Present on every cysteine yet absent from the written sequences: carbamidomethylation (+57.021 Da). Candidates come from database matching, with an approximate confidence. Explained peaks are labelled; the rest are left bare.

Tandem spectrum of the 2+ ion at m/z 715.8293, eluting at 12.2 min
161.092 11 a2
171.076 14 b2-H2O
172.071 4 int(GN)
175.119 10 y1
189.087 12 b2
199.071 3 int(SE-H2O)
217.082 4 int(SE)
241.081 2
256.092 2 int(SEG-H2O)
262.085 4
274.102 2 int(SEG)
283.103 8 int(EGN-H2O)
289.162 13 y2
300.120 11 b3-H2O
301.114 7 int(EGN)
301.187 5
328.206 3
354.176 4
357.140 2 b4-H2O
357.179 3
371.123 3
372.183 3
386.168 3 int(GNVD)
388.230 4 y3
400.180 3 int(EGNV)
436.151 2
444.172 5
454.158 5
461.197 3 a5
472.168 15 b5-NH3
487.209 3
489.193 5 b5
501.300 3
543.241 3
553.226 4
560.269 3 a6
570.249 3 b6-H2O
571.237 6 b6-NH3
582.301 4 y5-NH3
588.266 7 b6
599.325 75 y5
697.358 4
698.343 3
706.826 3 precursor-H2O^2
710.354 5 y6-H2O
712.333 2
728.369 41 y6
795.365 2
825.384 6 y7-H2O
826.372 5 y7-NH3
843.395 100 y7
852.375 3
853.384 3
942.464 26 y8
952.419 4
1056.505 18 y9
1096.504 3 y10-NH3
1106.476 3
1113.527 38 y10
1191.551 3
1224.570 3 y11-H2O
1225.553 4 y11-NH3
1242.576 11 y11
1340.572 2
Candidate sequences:
1. TSEGNVDEPNVNR (confidence 0.99)
Modifications: none | Chemical formula: C56H91N19O25 | Calculated mass: 1429.6433 Da | Backbone bonds with an ion: 10 of 12

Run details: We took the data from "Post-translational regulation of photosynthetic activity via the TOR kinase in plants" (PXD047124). Organism of origin: Nicotiana benthamiana. Sample conditions: material: leaf; treatment: biotin labelling; extract: streptavidin enrichment of biotinylated proteins. enzyme=trypsin. The measurements used Q Exactive as the mass spectrometer and HCD for fragmentation.